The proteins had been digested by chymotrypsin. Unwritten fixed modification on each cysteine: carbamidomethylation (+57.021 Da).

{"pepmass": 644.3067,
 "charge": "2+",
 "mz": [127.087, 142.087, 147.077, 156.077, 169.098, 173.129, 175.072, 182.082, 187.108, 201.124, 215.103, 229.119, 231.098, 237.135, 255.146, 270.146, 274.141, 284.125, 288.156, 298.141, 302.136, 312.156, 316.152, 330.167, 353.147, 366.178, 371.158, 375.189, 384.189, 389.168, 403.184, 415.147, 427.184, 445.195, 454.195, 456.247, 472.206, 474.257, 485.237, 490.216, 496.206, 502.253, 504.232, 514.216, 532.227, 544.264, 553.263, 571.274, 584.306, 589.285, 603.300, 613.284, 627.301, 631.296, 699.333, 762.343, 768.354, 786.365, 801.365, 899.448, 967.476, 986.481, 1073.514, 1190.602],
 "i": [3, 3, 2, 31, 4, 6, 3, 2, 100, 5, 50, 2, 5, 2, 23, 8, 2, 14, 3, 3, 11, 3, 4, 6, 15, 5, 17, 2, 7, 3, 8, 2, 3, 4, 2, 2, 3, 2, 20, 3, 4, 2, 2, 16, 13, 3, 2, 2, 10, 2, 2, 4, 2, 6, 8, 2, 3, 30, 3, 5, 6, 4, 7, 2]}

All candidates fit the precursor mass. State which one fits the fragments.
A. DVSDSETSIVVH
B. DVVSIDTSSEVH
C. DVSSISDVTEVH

Option C. b and y ions matched: 6 for A, 5 for B and 15 for C.

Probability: 99%
Ions assigned:
internal SS-CO 147.077
y1 156.077
internal SI-CO 173.129
internal SS 175.072
a2 187.108
internal SI 201.124
b2 215.103
internal EV 229.119
internal TE 231.098
y2-H2O 237.135
y2 255.146
internal SSI-H2O 270.146
a3 274.141
b3-H2O 284.125
internal SSI 288.156
internal ISD-H2O 298.141
b3 302.136
internal VTE-H2O 312.156
internal ISD 316.152
internal VTE 330.167
y3-H2O 366.178
b4-H2O 371.158
internal SSIS 375.189
y3 384.189
b4 389.168
internal SISD 403.184
internal DVTE 445.195
a5 474.257
y4 485.237
b5 502.253
b6-H2O 571.274
y5 584.306
b6 589.285
y6 699.333
y7-H2O 768.354
y7 786.365
y8 899.448
y9 986.481
y10 1073.514